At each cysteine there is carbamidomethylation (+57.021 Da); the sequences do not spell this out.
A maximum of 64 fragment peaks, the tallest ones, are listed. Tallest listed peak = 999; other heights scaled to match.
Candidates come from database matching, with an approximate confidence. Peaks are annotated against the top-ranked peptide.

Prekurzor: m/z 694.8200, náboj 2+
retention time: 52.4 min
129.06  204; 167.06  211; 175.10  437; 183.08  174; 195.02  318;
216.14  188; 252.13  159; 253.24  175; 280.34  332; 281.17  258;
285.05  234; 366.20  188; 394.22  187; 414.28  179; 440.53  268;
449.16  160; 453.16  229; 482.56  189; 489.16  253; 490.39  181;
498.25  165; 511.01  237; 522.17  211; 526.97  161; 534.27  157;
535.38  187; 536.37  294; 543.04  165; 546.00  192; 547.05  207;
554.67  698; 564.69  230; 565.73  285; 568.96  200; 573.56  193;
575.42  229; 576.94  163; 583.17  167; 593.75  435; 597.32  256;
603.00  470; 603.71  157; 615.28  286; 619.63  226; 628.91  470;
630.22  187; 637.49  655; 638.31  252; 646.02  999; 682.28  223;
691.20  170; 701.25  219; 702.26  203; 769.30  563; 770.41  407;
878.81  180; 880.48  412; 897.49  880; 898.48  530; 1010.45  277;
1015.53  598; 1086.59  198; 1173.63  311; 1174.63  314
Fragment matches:
175.10,y1+
394.22,b4-H3PO4+
449.16,y7++
453.16,y3+
522.17,b5-H3PO4+
554.67,y9++
646.02,precursor-H3PO4++
682.28,y5+
769.30,y6+
897.49,y7+
898.48,y7+ iso1
1010.45,y8+
Rank 1: NS[Phospho]PIQSTKYDR
Assignment confidence: 99%
Chemical formula: C55H90N17O23P
Theoretical neutral mass: 1387.6133 Da
Precursor error: +8.7 ppm
Matched intensity: 29%
Protein match: Chromatin assembly factor 1 subunit A (RLF2, Q12495)
Location: 93-103
Order not shown by the fragments: N1-S2, T7-K8, Y9-D10

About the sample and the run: Sampled organism(s): Saccharomyces cerevisiae. The enzyme used for digestion was trypsin. These spectra were measured on Orbitrap Fusion Lumos. The fragment scans are low resolution (about ±0.5 m/z).